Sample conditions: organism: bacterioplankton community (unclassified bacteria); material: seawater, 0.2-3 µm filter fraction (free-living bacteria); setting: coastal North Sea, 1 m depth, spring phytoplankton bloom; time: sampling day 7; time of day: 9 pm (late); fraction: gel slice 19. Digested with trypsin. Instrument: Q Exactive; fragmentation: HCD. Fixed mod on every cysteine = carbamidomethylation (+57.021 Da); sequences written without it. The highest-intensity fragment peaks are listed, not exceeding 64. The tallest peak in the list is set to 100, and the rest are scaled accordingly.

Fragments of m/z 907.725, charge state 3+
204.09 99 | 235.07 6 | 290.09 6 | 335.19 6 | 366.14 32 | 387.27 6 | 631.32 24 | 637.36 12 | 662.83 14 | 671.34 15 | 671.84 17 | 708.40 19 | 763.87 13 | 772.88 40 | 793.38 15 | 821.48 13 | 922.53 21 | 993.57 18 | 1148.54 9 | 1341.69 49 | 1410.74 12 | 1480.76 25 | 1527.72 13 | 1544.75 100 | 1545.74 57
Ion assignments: 387.27 y3; 637.36 y5; 708.40 y6; 821.48 y7; 922.53 y8; 993.57 y9; 235.07 b2; 204.09 ox HexNAc; 366.14 ox HexHexNAc; 671.34 Y0²⁺; 772.88 Y1²⁺; 1341.69 Y0; 1544.75 Y1; 671.84 Y0²⁺+i
Suggested sequence: M(+15.99)SN(+1378.48)ATLASYIVR picked at isotope +1, highly likely, 90%
Mods: oxidation on M1 and an N-glycan of composition HexNAc2Hex6 on N3
Formula: C109H182N18O59S
Monoisotopic mass: 2719.1515 Da
Bonds covered: 7 of 11
Neutral mass: 2720.153 Da (M+1 peak)
Stretches of unproven order: M1-S2, S8-Y9, I10-R12